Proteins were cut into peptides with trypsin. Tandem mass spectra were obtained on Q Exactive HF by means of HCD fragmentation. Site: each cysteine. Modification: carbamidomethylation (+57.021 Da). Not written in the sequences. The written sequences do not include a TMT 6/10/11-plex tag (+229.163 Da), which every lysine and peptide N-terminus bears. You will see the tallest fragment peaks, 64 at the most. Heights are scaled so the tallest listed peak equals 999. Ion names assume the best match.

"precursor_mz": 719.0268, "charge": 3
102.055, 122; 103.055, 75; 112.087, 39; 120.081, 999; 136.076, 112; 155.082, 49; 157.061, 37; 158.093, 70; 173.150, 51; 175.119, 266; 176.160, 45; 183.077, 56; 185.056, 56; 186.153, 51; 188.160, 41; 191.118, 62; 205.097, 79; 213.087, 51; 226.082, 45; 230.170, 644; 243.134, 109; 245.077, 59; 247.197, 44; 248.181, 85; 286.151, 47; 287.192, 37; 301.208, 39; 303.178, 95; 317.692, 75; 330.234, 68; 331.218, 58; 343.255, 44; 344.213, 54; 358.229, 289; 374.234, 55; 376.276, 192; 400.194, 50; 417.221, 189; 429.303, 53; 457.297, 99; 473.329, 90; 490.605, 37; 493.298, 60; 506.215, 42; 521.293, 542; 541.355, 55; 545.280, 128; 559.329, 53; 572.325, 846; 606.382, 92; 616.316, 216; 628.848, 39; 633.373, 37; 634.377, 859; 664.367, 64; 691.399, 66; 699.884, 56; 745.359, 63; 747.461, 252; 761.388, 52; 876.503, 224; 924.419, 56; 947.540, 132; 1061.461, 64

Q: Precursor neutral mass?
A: Using (m/z − 1.00728) × 3, the mass is 2154.059 Da.

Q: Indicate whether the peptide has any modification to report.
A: No, there is none to report.

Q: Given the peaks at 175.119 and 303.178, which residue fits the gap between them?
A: Observed 128.059, residue mass 128.059, matched to glutamine (Q).

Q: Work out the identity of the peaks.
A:
y1 +R	175.119
y2 +Q	303.178
y3 +N	417.221
y4 +Q	545.280
y5 +A	616.316
y6 +E	745.359
y10	1061.461
b1 +Q	358.229
b2 +Y	521.293
b3 +L	634.377
b4 +I	747.461
b5 +E	876.503
b6 +A	947.540
y1-NH3	158.093
y2-NH3	286.151
y3-NH3	400.194
a1	330.234
a2	493.298
a3	606.382
int(FG)	205.097
int(IE)	243.134
int(DE)	245.077
imm(E)	102.055
imm(R-NH3)	112.087
imm(F)	120.081
imm(Y)	136.076
intact tag	230.170

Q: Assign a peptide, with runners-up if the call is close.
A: {"QYLIEAFGGSDEAQNQR": 0.99}

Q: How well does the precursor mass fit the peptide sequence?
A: The calculated value is m/z 719.0254, and the resulting error is +1.9 ppm.

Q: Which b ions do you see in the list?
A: b1, b2, b3, b4, b5 and b6.